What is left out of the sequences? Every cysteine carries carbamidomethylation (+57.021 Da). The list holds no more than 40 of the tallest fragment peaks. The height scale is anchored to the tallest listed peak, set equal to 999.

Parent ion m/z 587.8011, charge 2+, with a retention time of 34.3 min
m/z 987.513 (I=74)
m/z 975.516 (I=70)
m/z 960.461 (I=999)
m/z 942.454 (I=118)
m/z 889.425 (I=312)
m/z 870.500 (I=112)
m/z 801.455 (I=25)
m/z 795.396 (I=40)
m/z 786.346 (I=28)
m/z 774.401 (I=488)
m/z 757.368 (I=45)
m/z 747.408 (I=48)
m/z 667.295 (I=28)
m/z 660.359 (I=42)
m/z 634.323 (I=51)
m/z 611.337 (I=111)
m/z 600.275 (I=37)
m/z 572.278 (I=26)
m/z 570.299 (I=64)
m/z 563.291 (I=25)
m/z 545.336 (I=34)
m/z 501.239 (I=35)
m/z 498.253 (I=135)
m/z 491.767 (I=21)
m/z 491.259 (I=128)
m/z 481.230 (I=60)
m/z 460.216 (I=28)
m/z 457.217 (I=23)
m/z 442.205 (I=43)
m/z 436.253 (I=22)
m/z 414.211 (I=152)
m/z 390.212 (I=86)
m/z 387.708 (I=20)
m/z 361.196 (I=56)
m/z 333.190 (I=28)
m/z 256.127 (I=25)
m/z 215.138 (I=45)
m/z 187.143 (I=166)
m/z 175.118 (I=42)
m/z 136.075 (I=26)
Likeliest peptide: TLADYIHWR
Probability correct: 0.99
PTMs: none
Calculated monoisotopic mass: 1173.5931 Da
Precursor error: -4.6 ppm
Matched intensity: 71%
Bonds covered: 7 of 8
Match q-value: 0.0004
Residues the ladder does not order: T1-L2
Annotated peaks: {"136.075": "immonium Y", "175.118": "y1", "187.143": "a2", "215.138": "b2", "361.196": "y2", "387.708": "y5^2", "414.211": "int(YIH)", "481.230": "y3-NH3", "498.253": "y3", "611.337": "y4", "757.368": "y5-NH3", "774.401": "y5", "889.425": "y6", "942.454": "y7-H2O", "960.461": "y7"}

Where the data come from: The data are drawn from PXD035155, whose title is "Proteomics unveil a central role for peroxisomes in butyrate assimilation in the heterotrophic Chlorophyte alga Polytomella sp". Material from Polytomella sp. SAG 198.80 was analysed. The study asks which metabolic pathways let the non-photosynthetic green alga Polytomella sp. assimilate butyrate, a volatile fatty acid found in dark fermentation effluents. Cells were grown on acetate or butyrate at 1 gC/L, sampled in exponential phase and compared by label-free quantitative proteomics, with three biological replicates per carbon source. Experimental condition: strain: SAG 198.80; material: cells; medium: HAP medium with acetate (1 gC/L); time: exponential growth phase. Protein cleavage by trypsin. Acquired on Q Exactive HF.